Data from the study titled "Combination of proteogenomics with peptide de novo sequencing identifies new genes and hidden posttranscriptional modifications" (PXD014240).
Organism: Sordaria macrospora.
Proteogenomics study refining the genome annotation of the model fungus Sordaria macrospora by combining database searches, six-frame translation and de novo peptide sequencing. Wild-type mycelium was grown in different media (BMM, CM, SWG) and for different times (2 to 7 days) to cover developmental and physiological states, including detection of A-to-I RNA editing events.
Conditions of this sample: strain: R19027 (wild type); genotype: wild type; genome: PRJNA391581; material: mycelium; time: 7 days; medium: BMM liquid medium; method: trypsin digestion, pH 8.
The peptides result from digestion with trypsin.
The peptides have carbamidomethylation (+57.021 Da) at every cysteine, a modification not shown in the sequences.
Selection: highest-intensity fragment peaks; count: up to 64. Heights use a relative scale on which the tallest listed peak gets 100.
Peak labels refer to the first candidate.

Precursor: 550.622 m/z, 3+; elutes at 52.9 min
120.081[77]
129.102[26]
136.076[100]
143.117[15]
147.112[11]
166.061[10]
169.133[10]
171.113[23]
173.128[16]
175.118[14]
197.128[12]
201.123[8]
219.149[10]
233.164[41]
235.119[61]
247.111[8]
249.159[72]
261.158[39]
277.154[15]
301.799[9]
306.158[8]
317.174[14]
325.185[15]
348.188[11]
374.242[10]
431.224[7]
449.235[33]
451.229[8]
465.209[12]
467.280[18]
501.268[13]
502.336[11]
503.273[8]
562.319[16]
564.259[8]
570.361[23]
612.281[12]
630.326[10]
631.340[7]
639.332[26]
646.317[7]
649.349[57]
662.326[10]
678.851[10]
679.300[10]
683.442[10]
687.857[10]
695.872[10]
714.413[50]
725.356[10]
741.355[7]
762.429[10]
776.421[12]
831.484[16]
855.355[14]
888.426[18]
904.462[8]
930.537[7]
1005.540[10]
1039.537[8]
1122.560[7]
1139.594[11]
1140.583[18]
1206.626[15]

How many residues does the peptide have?
Length: 14 residues.

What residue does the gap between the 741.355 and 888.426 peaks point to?
Taking the difference yields 147.071, in agreement with phenylalanine (F), residue mass 147.068.

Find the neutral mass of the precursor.
1648.844 Da, from (m/z − 1.00728) × 3.

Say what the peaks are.
147.112 [y1]; 348.188 [y3]; 449.235 [y4]; 562.319 [y5]; 649.349 [y6]; 762.429 [y7]; 1139.594 [y10]; 277.154 [b2]; 741.355 [b6]; 888.426 [b7]; 129.102 [y1-H2O]; 431.224 [y4-H2O]; 631.340 [y6-H2O]; 1122.560 [y10-NH3]; 678.851 [y12-NH3^2]; 249.159 [a2]; 173.128 [int. LS-CO]; 201.123 [int. LS]; 233.164 [int. FL-CO]; 235.119 [int. PH]; 261.158 [int. FL]; 465.209 [int. PHTE]; 612.281 [int. PHTEF]; 120.081 [imm(F)]; 136.076 [imm(Y)]

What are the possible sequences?
YLPHTEFLSLTNSK (99%)

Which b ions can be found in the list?
b2, b6 and b7.

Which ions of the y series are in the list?
y1, y3, y4, y5, y6, y7 and y10.